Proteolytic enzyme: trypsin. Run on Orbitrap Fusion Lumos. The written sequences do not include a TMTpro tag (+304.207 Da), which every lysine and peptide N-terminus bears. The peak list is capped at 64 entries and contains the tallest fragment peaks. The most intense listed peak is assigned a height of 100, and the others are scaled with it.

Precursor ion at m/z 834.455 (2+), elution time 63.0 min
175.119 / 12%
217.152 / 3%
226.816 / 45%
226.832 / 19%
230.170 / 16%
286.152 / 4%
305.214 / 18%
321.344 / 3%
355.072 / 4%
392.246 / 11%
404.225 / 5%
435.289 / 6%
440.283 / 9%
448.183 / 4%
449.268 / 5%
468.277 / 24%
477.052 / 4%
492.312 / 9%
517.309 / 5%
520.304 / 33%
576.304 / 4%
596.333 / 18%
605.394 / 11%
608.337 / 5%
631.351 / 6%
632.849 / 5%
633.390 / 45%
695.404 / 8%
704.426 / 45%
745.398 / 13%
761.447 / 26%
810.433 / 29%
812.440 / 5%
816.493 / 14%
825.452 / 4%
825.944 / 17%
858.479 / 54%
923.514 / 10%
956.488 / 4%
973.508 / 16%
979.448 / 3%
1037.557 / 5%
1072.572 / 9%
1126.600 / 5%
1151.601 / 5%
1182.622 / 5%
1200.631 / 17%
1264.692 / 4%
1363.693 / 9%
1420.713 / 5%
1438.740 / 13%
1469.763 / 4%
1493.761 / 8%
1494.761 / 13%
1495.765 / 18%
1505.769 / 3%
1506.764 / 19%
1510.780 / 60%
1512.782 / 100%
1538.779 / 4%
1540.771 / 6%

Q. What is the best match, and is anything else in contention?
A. YQVDINNLTQR
Confidence in the match: very high

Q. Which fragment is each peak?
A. y1 = 175.12, y2-NH3 = 286.15, cleaved tag = 305.21, y3 = 404.23, a1 = 440.28, b1 = 468.28, y4 = 517.31, b2 = 596.33, y5 = 631.35, b3 = 695.40, y6 = 745.40, b4 = 810.43, parent-H2O 2+ = 825.45, parent-NH3 2+ = 825.94, y7 = 858.48, b5 = 923.51, y8 = 973.51, b6 = 1037.56, y9 = 1072.57, b7 = 1151.60, y10-H2O = 1182.62, y10 = 1200.63, b8 = 1264.69

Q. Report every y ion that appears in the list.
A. y1, y3, y4, y5, y6, y7, y8, y9 and y10.